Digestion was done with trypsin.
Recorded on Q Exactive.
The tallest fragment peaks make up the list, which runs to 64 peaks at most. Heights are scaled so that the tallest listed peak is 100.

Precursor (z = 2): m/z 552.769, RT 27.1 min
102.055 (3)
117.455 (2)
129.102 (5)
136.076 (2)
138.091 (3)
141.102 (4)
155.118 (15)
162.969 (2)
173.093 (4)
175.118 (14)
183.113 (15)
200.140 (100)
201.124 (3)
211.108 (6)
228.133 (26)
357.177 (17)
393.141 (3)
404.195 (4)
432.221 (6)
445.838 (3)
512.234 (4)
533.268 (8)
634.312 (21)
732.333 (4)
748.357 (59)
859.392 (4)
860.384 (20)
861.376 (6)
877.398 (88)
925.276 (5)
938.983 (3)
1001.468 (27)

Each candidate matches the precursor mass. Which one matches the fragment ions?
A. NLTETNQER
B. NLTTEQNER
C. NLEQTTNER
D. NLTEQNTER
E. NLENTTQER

E = NLENTTQER. b and y ions with a match: 4 for A, 3 for B, 5 for C, 3 for D and 8 for E.

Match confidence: 99%
Assigned peaks: 102.055 E immonium | 175.118 y1 | 200.140 a2 | 211.108 b2-NH3 | 228.133 b2 | 357.177 b3 | 432.221 y3 | 533.268 y4 | 634.312 y5 | 748.357 y6 | 859.392 y7-H2O | 877.398 y7